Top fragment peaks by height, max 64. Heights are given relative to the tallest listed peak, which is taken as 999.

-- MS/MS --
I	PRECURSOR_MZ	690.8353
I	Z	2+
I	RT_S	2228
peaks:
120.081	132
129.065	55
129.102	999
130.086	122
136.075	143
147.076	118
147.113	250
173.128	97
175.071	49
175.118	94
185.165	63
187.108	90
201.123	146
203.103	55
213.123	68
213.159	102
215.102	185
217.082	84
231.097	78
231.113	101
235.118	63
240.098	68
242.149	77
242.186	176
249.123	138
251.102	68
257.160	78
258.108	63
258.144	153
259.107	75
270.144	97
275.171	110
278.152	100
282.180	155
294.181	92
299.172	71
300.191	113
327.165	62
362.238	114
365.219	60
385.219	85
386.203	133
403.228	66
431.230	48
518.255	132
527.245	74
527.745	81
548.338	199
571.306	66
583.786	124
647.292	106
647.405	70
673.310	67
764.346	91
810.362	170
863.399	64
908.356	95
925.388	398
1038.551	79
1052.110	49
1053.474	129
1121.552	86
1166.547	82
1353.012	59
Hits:
1) VDLKDYEDQQK, probability 99%
Elemental formula: C59H93N15O23 | Mass error: -0.6 ppm | Backbone bonds with an ion: 9 of 10 | From protein: Fibrinogen alpha chain (FGA, P02671) | Position in protein: 192-202 | Taxon: Homo sapiens | Neutral mass: 1379.656 Da | Stretches of unproven order: V1-D2
Annotated peaks:
y1-H2O 129.102
y1-NH3 130.086
Imm-Y 136.075
y1 147.113
a2 187.108
b2 215.102
y2-H2O 257.160
y2-NH3 258.144
y2 275.171
a3 300.191
y3-H2O 385.219
y3-NH3 386.203
y3 403.228
y4 518.255
y8++ 527.245
y8++ 13C 527.745
b5 571.306
y9++ 583.786
y5 647.292
y6 810.362
b7 863.399
y7-NH3 908.356
y7 925.388
y8 1053.474
y9 1166.547

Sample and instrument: The origin of the sample is Homo sapiens. The sample: clinical group: histologically normal; time: adult; material: urinary bladder; extract: basic reversed-phase peptide fractionation; method: basic reversed-phase fractionation, LTQ Orbitrap Elite; fraction: 13. Which fragmentation method? HCD.